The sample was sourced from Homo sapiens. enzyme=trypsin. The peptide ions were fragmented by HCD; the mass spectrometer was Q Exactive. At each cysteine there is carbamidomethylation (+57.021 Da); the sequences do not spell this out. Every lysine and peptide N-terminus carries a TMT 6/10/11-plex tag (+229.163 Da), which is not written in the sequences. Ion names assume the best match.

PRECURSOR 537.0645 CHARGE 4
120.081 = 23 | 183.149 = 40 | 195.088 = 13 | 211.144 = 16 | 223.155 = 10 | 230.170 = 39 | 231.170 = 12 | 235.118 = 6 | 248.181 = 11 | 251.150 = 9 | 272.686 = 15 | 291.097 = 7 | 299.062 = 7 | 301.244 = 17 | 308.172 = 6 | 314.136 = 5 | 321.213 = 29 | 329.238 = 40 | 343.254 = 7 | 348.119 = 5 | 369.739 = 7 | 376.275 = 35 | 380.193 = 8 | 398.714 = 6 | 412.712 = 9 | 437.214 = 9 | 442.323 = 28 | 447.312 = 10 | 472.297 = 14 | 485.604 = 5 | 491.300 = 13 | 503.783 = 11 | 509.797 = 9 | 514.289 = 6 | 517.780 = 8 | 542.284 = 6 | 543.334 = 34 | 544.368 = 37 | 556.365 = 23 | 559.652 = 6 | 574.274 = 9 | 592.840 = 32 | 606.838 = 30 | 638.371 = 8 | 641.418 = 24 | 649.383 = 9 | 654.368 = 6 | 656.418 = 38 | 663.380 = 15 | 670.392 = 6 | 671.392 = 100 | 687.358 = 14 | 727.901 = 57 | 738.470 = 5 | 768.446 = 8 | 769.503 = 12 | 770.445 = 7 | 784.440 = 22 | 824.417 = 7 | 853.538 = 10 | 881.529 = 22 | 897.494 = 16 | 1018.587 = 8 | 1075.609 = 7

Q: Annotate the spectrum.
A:
231.170 y2 +LV
329.238 b1 +V
442.323 b2 +I
556.365 b3 +N
671.392 b4 +D
768.446 b5 +P
881.529 b6 +I
1018.587 b7 +H
509.797 b7(2+)
1075.609 b8 +G
606.838 b9(2+) +H
663.380 b10(2+) +I
727.901 b11(2+) +E
485.604 b11(3+)
784.440 b12(2+) +L
654.368 b4-NH3
301.244 a1
853.538 a6
308.172 int(IHG)
380.193 int(HIE)
437.214 int(GHIE)
542.284 int(PIHGH)
230.170 intact tag

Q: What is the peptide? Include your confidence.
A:
1) VINDPIHGHIELHPLLV | very high, 99%